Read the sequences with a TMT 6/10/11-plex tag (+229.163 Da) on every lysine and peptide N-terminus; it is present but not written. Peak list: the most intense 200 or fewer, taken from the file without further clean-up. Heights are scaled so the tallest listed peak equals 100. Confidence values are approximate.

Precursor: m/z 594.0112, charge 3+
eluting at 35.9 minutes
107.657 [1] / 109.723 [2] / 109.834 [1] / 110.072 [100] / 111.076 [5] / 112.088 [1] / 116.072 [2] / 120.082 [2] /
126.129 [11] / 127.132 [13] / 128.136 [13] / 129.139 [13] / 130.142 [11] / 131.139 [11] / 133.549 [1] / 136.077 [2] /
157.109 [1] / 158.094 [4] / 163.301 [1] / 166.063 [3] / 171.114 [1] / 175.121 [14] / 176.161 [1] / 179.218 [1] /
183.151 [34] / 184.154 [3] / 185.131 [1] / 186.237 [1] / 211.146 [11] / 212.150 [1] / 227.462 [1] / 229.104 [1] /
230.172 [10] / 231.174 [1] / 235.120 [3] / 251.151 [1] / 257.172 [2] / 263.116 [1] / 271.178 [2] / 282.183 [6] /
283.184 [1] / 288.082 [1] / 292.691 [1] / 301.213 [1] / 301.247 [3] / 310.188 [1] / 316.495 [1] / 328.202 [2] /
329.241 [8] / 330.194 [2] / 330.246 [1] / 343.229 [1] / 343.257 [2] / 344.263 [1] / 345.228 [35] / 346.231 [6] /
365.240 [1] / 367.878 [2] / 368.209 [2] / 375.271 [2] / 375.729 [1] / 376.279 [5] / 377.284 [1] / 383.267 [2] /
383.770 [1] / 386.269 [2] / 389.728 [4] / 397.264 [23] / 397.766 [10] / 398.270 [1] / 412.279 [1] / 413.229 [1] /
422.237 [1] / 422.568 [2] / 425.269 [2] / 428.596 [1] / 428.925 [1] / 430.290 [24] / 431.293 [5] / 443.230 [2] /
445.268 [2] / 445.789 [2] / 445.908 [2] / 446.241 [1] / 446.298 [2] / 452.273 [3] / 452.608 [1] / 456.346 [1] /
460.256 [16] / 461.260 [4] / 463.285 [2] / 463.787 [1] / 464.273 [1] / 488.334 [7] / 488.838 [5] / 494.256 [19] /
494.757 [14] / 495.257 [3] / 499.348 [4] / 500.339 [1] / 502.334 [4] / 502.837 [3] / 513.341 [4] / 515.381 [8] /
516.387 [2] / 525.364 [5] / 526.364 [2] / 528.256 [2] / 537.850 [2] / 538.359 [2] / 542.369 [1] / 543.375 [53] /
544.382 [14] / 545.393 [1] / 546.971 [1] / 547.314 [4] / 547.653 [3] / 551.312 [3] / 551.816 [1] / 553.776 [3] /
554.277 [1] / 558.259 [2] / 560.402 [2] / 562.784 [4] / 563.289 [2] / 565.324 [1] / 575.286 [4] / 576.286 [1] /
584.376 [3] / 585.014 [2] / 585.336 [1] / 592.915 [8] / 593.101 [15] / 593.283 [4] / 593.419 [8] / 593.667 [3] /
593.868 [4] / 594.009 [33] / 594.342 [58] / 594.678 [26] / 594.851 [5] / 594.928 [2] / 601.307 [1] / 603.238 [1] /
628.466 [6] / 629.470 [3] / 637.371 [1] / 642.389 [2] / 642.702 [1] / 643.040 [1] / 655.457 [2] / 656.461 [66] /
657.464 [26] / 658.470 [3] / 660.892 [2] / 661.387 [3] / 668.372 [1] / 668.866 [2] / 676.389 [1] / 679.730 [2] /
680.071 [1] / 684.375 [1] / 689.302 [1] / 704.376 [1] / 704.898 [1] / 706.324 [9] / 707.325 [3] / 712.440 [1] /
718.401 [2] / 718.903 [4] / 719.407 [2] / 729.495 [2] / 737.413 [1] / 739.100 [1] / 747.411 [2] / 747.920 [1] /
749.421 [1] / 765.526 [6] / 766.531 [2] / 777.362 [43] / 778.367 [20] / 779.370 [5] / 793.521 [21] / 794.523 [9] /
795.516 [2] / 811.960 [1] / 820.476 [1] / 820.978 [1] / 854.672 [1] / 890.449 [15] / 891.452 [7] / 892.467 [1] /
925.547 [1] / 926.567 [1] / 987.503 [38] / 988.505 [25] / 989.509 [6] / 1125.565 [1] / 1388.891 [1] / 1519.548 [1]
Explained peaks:
m/z 175.121: y1
m/z 345.228: y3
m/z 460.256: y4
m/z 575.286: y5
m/z 706.324: y6
m/z 777.362: y7
m/z 890.449: y8
m/z 987.503: y9
m/z 494.256: y9^2
m/z 562.784: y10^2
m/z 329.241: b1
m/z 430.290: b2
m/z 543.375: b3
m/z 656.461: b4
m/z 793.521: b5
m/z 397.264: b5^2
m/z 445.789: b6^2
m/z 502.334: b7^2
m/z 537.850: b8^2
m/z 660.892: b10^2
m/z 718.401: b11^2
m/z 157.109: y1-H2O
m/z 158.094: y1-NH3
m/z 271.178: y2-NH3
m/z 328.202: y3-NH3
m/z 443.230: y4-NH3
m/z 558.259: y5-NH3
m/z 689.302: y6-NH3
m/z 553.776: y10-H2O^2
m/z 412.279: b2-H2O
m/z 525.364: b3-H2O
m/z 301.247: a1
m/z 515.381: a3
m/z 628.466: a4
m/z 765.526: a5
m/z 594.009: parent^3
m/z 171.114: int(GL)
m/z 183.151: int(PI-CO)
m/z 185.131: int(IA)
m/z 211.146: int(PI)
m/z 235.120: int(HP)
m/z 251.151: int(IH)
m/z 282.183: int(PIA)
m/z 528.256: int(PIAMD)
m/z 110.072: imm(H)
m/z 112.088: imm(R-NH3)
m/z 230.172: tag ion
m/z 126.129: tag reporter
m/z 127.132: tag reporter
m/z 128.136: tag reporter
m/z 129.139: tag reporter
m/z 130.142: tag reporter
m/z 131.139: tag reporter
m/z 111.076: imm(H) M+1
m/z 184.154: int(PI-CO) M+1
m/z 212.150: int(PI) M+1
m/z 231.174: tag ion M+1
m/z 283.184: int(PIA) M+1
m/z 330.246: b1 M+1
m/z 346.231: y3 M+1
m/z 397.766: b5^2 M+1
m/z 398.270: b5^2 M+2
m/z 431.293: b2 M+1
m/z 461.260: y4 M+1
m/z 494.757: y9^2 M+1
m/z 495.257: y9^2 M+2
m/z 502.837: b7^2 M+1
m/z 516.387: a3 M+1
m/z 526.364: b3-H2O M+1
m/z 544.382: b3 M+1
m/z 554.277: y10-H2O^2 M+1
m/z 563.289: y10^2 M+1
m/z 576.286: y5 M+1
m/z 594.342: parent^3 M+1
m/z 594.678: parent^3 M+2
m/z 629.470: a4 M+1
m/z 657.464: b4 M+1
m/z 658.470: b4 M+2
m/z 707.325: y6 M+1
m/z 718.903: b11^2 M+1
m/z 719.407: b11^2 M+2
m/z 766.531: a5 M+1
m/z 778.367: y7 M+1
m/z 779.370: y7 M+2
m/z 794.523: b5 M+1
m/z 891.452: y8 M+1
m/z 988.505: y9 M+1
m/z 989.509: y9 M+2
Best candidate: VTLIHPIAMDDGLR (prob. 99%)
Modifications: only the fixed ones | Chemical formula: C76[13C]4H135N20[15N]O22S | Theoretical neutral mass: 1778.9916 Da | Precursor mass error: +11.3 ppm | Intensity explained: 82% | Observed mass: 1779.012 Da | Cleavage: one end was not made by the enzyme | Residues the ladder does not order: G12-L13

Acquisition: The proteins underwent trypsin digestion. Fragmentation mode: HCD.